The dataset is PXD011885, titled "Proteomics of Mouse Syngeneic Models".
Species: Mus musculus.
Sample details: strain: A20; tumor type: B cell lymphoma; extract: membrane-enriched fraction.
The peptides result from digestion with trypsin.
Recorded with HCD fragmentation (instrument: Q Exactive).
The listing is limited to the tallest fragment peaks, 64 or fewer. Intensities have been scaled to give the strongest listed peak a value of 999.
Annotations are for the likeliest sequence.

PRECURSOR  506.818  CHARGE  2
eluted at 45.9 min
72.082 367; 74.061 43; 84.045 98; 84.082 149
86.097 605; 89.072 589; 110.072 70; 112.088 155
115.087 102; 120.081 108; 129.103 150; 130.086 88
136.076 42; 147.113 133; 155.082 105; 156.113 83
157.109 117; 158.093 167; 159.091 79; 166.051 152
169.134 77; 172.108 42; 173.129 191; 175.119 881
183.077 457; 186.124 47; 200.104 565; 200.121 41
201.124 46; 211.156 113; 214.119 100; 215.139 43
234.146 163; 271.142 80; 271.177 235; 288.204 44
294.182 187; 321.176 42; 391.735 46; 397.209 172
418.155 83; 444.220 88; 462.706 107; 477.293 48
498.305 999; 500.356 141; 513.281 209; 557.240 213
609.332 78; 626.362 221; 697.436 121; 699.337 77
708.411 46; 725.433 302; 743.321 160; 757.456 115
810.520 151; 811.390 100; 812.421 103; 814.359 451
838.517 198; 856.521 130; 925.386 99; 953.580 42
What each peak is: 72.08 -> immonium V, 84.05 -> immonium E-H2O, 86.10 -> immonium L/I, 112.09 -> immonium R-NH3, 157.11 -> y1-H2O+, 158.09 -> y1-NH3+, 175.12 -> y1+, 271.18 -> y2-NH3+, 288.20 -> y2+, 498.31 -> p-NH3++, 500.36 -> y4+, 513.28 -> b4+, 609.33 -> b5-NH3+, 626.36 -> b5+, 697.44 -> a6+, 708.41 -> b6-NH3+, 725.43 -> b6+, 757.46 -> y6+, 810.52 -> a7+, 838.52 -> b7+, 856.52 -> y7+
Match: RVQELVLR - 99%
Chemical formula: C44H81N15O12
Matched intensity: 48%
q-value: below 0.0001
From protein: Leukocyte antigen CD37 (Cd37, Q61470)
Protein's organism: Mus musculus
Likely interfering peptide: AQAWC[Carbamidomethyl]YSK (2+, m/z 507.23): 147.11 -> y1+, 200.10 -> b2+, 234.15 -> y2+, 271.14 -> b3+, 397.21 -> y3+, 557.24 -> y4+, 743.32 -> y5+, 814.36 -> y6+